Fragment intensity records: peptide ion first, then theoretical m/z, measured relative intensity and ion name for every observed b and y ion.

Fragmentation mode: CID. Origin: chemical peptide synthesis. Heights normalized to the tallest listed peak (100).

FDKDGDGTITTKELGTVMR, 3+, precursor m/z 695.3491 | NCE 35
1279.616[1.0] b12
1151.521[6.0] b11
1135.614[8.0] y10
1050.474[5.0] b10
1034.566[10.0] y9
968.986[4.0] y18++
955.464[4.0] b18++
949.426[9.0] b9
933.519[16.0] y8
911.472[32.0] y17++
889.944[4.0] b17++
847.425[100.0] y16++
840.410[3.0] b16++
836.342[9.0] b8
805.424[60.0] y7
789.911[61.0] y15++
761.375[22.0] b14++
735.294[3.0] b7
704.833[11.0] b13++
703.887[28.0] y13++
678.273[22.0] b6
676.381[39.0] y6
675.376[8.0] y12++
640.312[11.0] b12++
624.853[8.0] y11++
568.311[13.0] y10++
563.297[43.0] y5
525.741[3.0] b10++
517.787[8.0] y9++
506.276[18.0] y4
467.263[5.0] y8++
405.228[3.0] y3
391.198[4.0] b3
306.159[4.0] y2
263.103[2.0] b2

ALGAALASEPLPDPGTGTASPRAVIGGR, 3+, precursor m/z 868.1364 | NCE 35
1145.611[3.0] y24++
1110.093[5.0] y23++
1053.551[17.0] y22++
1018.032[29.0] y21++
994.557[2.0] b11
974.516[11.0] y20++
912.537[5.0] y9
909.995[100.0] y19++
804.926[11.0] y17++
784.420[13.0] b9
756.400[1.0] y16++
698.886[36.0] y15++
655.377[2.0] b8
568.345[4.0] b7
497.308[3.0] b6
384.224[2.0] b5

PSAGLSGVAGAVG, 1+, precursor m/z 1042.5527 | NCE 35
967.521[100.0] b12
868.452[45.0] b11
797.415[11.0] b10
787.431[1.0] y10
740.394[14.0] b9
669.357[16.0] b8
617.325[2.0] y8
570.288[3.0] b7
513.267[1.0] b6

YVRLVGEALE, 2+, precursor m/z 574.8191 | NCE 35
1001.578[53.0] b9
888.494[57.0] b8
886.499[13.0] y8
817.457[38.0] b7
730.398[7.0] y7
688.414[5.0] b6
631.393[38.0] b5
617.314[6.0] y6
532.324[8.0] b4
518.246[17.0] y5
501.293[100.0] b9++
493.287[2.0] y9++
461.224[3.0] y4
444.751[38.0] b8++
443.753[3.0] y8++
419.240[8.0] b3
409.232[2.0] b7++
332.182[10.0] y3
263.139[3.0] b2
261.145[14.0] y2

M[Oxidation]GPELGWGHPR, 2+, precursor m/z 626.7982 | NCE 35
1105.554[6.0] y10
1078.477[2.0] b10
1048.532[11.0] y9
981.425[50.0] b9
951.480[3.0] y8
844.366[4.0] b8
822.437[34.0] y7
787.344[10.0] b7
709.353[100.0] y6
652.331[23.0] y5
601.265[5.0] b6
553.281[14.0] y10++
544.244[23.0] b5
539.742[3.0] b10++
524.770[67.0] y9++
491.216[2.0] b9++
476.243[2.0] y8++
466.252[39.0] y4
431.159[12.0] b4
411.722[2.0] y7++
409.231[14.0] y3
302.117[2.0] b3
272.172[44.0] y2
205.064[1.0] b2

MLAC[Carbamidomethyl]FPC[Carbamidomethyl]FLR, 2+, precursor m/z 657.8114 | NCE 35
1183.575[2.0] y9
1140.504[7.0] b9
1070.491[58.0] y8
1027.420[7.0] b8
999.454[39.0] y7
880.351[4.0] b7
839.423[60.0] y6
720.321[2.0] b6
692.355[100.0] y5
623.268[30.0] b5
595.302[15.0] y4
592.291[11.0] y9++
535.749[42.0] y8++
500.231[8.0] y7++
476.200[13.0] b4
435.271[5.0] y3
420.215[2.0] y6++
346.681[1.0] y5++
316.169[15.0] b3
288.203[9.0] y2
245.132[14.0] b2

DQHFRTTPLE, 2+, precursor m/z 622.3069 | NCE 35
1096.553[3.0] b9
1000.521[21.0] y8
886.417[81.0] b7
863.462[32.0] y7
785.369[6.0] b6
716.394[18.0] y6
684.321[7.0] b5
564.793[33.0] y9++
560.293[4.0] y5
548.780[100.0] b9++
528.220[10.0] b4
500.764[99.0] y8++
492.238[21.0] b8++
459.245[5.0] y4
443.712[8.0] b7++
381.152[11.0] b3
358.701[8.0] y6++
358.197[53.0] y3
261.145[5.0] y2
244.093[2.0] b2

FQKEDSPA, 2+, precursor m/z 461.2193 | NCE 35
774.363[6.0] y7
735.331[59.0] b6
648.299[18.0] b5
646.304[100.0] y6
533.272[5.0] b4
518.209[2.0] y5
416.695[29.0] b7++
404.229[3.0] b3
389.167[2.0] y4
387.685[6.0] y7++
276.134[44.0] b2
274.140[13.0] y3
187.108[51.0] y2

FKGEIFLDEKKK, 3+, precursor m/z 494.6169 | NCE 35
1207.636[1.0] b10
1079.541[4.0] b9
950.498[8.0] b8
907.525[3.0] y7
835.471[3.0] b7
760.456[8.0] y6
722.387[13.0] b6
667.888[36.0] y11++
647.372[19.0] y5
604.322[89.0] b10++
603.840[100.0] y10++
575.319[12.0] b5
540.274[2.0] b9++
532.345[7.0] y4
510.808[14.0] y8++
475.753[26.0] b8++
462.235[7.0] b4
454.266[10.0] y7++
418.239[2.0] b7++
403.303[4.0] y3
380.732[4.0] y6++
361.697[2.0] b6++
333.192[2.0] b3
324.190[3.0] y5++
276.171[16.0] b2
275.208[3.0] y2
266.676[4.0] y4++
231.621[7.0] b4++
202.155[1.0] y3++
147.113[2.0] y1

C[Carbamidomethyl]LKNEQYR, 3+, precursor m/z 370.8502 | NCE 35
709.326[2.4] y5
645.302[4.9] b5
595.283[7.3] y4
516.260[26.8] b4
475.756[19.5] y7++
468.716[31.7] b7++
466.241[36.6] y3
419.214[51.2] y6++
402.217[12.2] b3
387.184[19.5] b6++
355.167[34.2] y5++
338.182[100.0] y2
323.155[26.8] b5++
298.145[12.2] y4++
274.122[12.2] b2
258.634[9.8] b4++
233.624[4.9] y3++
201.612[14.6] b3++
175.119[61.0] y1
169.595[34.2] y2++

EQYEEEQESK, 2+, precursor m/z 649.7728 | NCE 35
1169.496[1.0] y9
1152.433[4.0] b9
1065.401[6.0] b8
1041.437[50.0] y8
936.358[3.0] b7
878.374[55.0] y7
808.300[6.0] b6
749.331[100.0] y6
679.257[2.0] b5
620.289[84.0] y5
585.251[11.0] y9++
550.214[6.0] b4
521.222[44.0] y8++
491.246[44.0] y4
439.691[2.0] y7++
421.172[4.0] b3
375.169[14.0] y6++
363.187[25.0] y3
258.108[9.0] b2
234.145[20.0] y2